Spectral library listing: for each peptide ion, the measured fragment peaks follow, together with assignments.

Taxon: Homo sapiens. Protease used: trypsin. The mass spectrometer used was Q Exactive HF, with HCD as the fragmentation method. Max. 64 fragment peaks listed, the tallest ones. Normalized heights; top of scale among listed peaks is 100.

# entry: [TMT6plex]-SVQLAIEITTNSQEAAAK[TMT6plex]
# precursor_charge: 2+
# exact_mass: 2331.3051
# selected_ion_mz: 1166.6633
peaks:
Mz 138.06 Int 11
Mz 157.13 Int 3 int LA-CO
Mz 168.07 Int 4
Mz 173.15 Int 6
Mz 175.16 Int 3
Mz 176.16 Int 5
Mz 185.09 Int 3
Mz 185.13 Int 3 int LA
Mz 186.15 Int 4
Mz 188.16 Int 7
Mz 204.09 Int 3
Mz 215.14 Int 2 int IT
Mz 228.13 Int 3 int VQ
Mz 229.17 Int 2
Mz 230.17 Int 75 whole tag
Mz 230.18 Int 3
Mz 243.13 Int 4 int IE
Mz 248.18 Int 5
Mz 289.21 Int 13 a1
Mz 299.19 Int 5
Mz 304.37 Int 4
Mz 313.19 Int 3 int QLA
Mz 314.17 Int 3 int AIE
Mz 317.19 Int 3
Mz 317.20 Int 55 b1
Mz 326.17 Int 2
Mz 376.28 Int 40 y1
Mz 388.28 Int 24 a2
Mz 398.26 Int 6 b2-H2O
Mz 416.27 Int 45 b2
Mz 416.29 Int 2
Mz 433.30 Int 10
Mz 447.31 Int 33 y2
Mz 516.33 Int 22 a3
Mz 518.35 Int 21 y3
Mz 544.33 Int 100 b3
Mz 589.39 Int 26 y4
Mz 629.42 Int 17 a4
Mz 657.41 Int 67 b4
Mz 697.25 Int 3
Mz 700.42 Int 4 y5-H2O
Mz 700.46 Int 9 a5
Mz 711.43 Int 3 b5-NH3
Mz 718.43 Int 11 y5
Mz 728.45 Int 74 b5
Mz 813.54 Int 4 a6
Mz 829.46 Int 2 y6-NH3
Mz 841.54 Int 27 b6
Mz 846.49 Int 6 y6
Mz 915.51 Int 2 y7-H2O
Mz 933.52 Int 9 y7
Mz 942.58 Int 3 a7
Mz 970.58 Int 39 b7
Mz 1047.56 Int 6 y8
Mz 1083.66 Int 9 b8
Mz 1148.61 Int 5 y9
Mz 1184.71 Int 3 b9
Mz 1249.66 Int 9 y10
Mz 1362.74 Int 3 y11
Mz 1363.75 Int 3 y11 isotope
Mz 1491.79 Int 3 y12
Mz 1492.79 Int 5 y12 isotope
Mz 1604.87 Int 2 y13
Mz 1605.87 Int 4 y13 isotope
$$$$
Posterior probability: 99%

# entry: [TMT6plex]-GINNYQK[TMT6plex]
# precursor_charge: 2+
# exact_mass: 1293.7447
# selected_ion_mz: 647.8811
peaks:
Mz 110.07 Int 10
Mz 158.09 Int 5
Mz 173.15 Int 7
Mz 175.12 Int 18
Mz 176.16 Int 5
Mz 186.15 Int 9
Mz 188.16 Int 10
Mz 209.23 Int 4
Mz 229.17 Int 4
Mz 230.17 Int 100 whole tag
Mz 230.18 Int 7
Mz 235.12 Int 18
Mz 248.18 Int 41
Mz 259.20 Int 6 a1
Mz 287.19 Int 28 b1
Mz 313.21 Int 7
Mz 339.23 Int 4
Mz 367.23 Int 13
Mz 372.28 Int 19 a2
Mz 376.28 Int 22 y1
Mz 400.28 Int 12 b2
Mz 444.25 Int 13
Mz 463.21 Int 24
Mz 480.31 Int 7
Mz 486.32 Int 5 a3
Mz 487.31 Int 5 y2-NH3
Mz 504.33 Int 16 y2
Mz 514.32 Int 17 b3
Mz 529.34 Int 6
Mz 557.33 Int 14
Mz 572.29 Int 6
Mz 579.30 Int 5
Mz 600.37 Int 7 a4
Mz 607.37 Int 40
Mz 616.31 Int 23
Mz 628.36 Int 27 b4
Mz 639.37 Int 6 p-NH3(2+)
Mz 658.26 Int 7
Mz 667.40 Int 12 y3
Mz 668.37 Int 6
Mz 675.29 Int 9
Mz 763.43 Int 12 y4-H2O
Mz 769.41 Int 12
Mz 781.44 Int 6 y4
Mz 791.43 Int 14 b5
Mz 808.45 Int 4
Mz 891.49 Int 4 a6
Mz 895.48 Int 11 y5
Mz 919.41 Int 7
Mz 919.48 Int 10 b6
Mz 920.47 Int 6
Mz 937.49 Int 9
Mz 1002.45 Int 4
Mz 1065.59 Int 6
Mz 1073.48 Int 5
Mz 1074.49 Int 7
Mz 1076.49 Int 4
Mz 1077.49 Int 8
Mz 1120.60 Int 5
Mz 1122.61 Int 4
Mz 1123.61 Int 6
Mz 1136.63 Int 11
Mz 1137.63 Int 18
Mz 1140.63 Int 17
$$$$
Posterior probability: 99%

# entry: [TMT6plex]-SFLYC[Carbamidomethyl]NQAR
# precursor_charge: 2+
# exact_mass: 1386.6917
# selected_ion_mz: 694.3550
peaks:
Mz 110.07 Int 18
Mz 112.09 Int 8 imm. R-NH3
Mz 115.09 Int 8
Mz 120.08 Int 13 imm. F
Mz 133.04 Int 18 imm. C(cam)
Mz 136.08 Int 32 imm. Y
Mz 158.09 Int 16 y1-NH3
Mz 173.15 Int 14
Mz 175.12 Int 52 y1
Mz 176.17 Int 11
Mz 186.15 Int 13
Mz 188.16 Int 11
Mz 188.17 Int 14
Mz 229.17 Int 12
Mz 230.17 Int 100 whole tag
Mz 230.18 Int 85
Mz 248.18 Int 38
Mz 248.19 Int 13
Mz 261.16 Int 7
Mz 273.22 Int 18
Mz 275.08 Int 10
Mz 289.21 Int 11 a1
Mz 300.21 Int 7
Mz 301.21 Int 48
Mz 317.20 Int 26 b1
Mz 324.10 Int 9
Mz 372.29 Int 13
Mz 376.28 Int 11
Mz 384.30 Int 27
Mz 400.28 Int 47
Mz 403.14 Int 8 int C[Carbamidomethyl]NQ
Mz 436.27 Int 13 a2
Mz 464.27 Int 41 b2
Mz 471.23 Int 7 y4-NH3
Mz 485.37 Int 6
Mz 488.26 Int 12 y4
Mz 513.37 Int 15
Mz 549.36 Int 11 a3
Mz 577.36 Int 61 b3
Mz 604.38 Int 14
Mz 627.41 Int 13
Mz 630.34 Int 8
Mz 648.29 Int 7 y5
Mz 675.42 Int 11
Mz 712.42 Int 8 a4
Mz 714.44 Int 8
Mz 740.42 Int 35 b4
Mz 762.45 Int 10
Mz 785.48 Int 10
Mz 809.44 Int 7
Mz 811.35 Int 14 y6
Mz 872.46 Int 10 a5
Mz 876.49 Int 14
Mz 900.45 Int 11 b5
Mz 924.44 Int 11 y7
Mz 989.58 Int 13
Mz 1014.49 Int 7 b6
Mz 1071.50 Int 13 y8
Mz 1158.54 Int 13
Mz 1229.58 Int 16
Mz 1230.57 Int 18
Mz 1230.72 Int 28
Mz 1232.58 Int 10
Mz 1233.58 Int 42
$$$$
Posterior probability: 99%